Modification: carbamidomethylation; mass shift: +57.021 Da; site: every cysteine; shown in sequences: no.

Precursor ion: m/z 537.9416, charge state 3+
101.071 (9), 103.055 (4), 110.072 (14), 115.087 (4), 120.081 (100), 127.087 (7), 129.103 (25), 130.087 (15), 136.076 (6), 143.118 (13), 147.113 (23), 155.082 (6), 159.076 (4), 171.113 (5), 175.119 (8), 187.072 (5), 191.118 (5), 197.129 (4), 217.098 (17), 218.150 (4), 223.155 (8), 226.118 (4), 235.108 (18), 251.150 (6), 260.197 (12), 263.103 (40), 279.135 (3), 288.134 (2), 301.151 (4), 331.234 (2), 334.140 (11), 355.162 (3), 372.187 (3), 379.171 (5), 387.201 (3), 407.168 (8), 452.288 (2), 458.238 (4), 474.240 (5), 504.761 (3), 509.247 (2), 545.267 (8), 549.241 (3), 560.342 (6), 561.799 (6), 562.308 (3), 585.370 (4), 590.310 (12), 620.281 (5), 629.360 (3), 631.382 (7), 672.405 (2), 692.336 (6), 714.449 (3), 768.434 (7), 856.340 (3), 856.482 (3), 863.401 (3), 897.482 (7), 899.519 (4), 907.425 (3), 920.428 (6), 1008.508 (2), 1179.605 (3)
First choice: FDAVGPQEHATQALK
Certainty: 99%
Not ruled out: n/a
Elemental formula: C71H110N20O23; Calculated mass: 1610.8053 Da; Cleavages seen: 11 of 14; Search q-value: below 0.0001; Protein match: RNA binding effector protein Scp160 (NCU03897, V5IM50); Location: 184-198; Species: Neurospora crassa; Precursor neutral mass: 1610.803 Da
Assigned peaks: {"imm F": 120.081, "b2": 263.103, "y1-H2O": 129.103, "y1": 147.113, "a2": 235.108, "y1-NH3": 130.087, "imm H": 110.072, "AV-CO internal": 143.118, "y11++": 590.310, "y2": 260.197, "b3": 334.140, "imm Q": 101.071, "y7": 768.434, "GP-CO internal": 127.087, "y8": 897.482, "y6": 631.382, "y10++": 561.799, "GP internal": 155.082, "y5": 560.342, "DA internal": 187.072, "AV internal": 171.113, "PQ internal": 226.118, "DA-CO internal": 159.076, "ATQ internal": 301.151, "y9-NH3++": 504.761, "y11": 1179.605, "ATQA internal": 372.187, "PQE internal": 355.162, "y3": 331.234, "y9-NH3": 1008.508}

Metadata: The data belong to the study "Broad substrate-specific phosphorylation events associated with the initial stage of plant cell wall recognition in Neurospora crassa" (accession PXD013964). This sample is of Neurospora crassa origin. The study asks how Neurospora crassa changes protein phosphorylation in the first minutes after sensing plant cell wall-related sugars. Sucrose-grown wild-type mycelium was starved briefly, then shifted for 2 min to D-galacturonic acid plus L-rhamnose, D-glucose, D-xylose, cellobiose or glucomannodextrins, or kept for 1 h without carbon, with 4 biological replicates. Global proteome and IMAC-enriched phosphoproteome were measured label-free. Sample details: strain: FGSC 2489; genotype: wild type; medium: Vogel's salts, pre-grown on 2% sucrose; treatment: D-galacturonic acid + L-rhamnose; dose: 1 mM each; time: 2 minute. Proteins were digested with trypsin. The mass spectrometer used for acquisition was Q Exactive.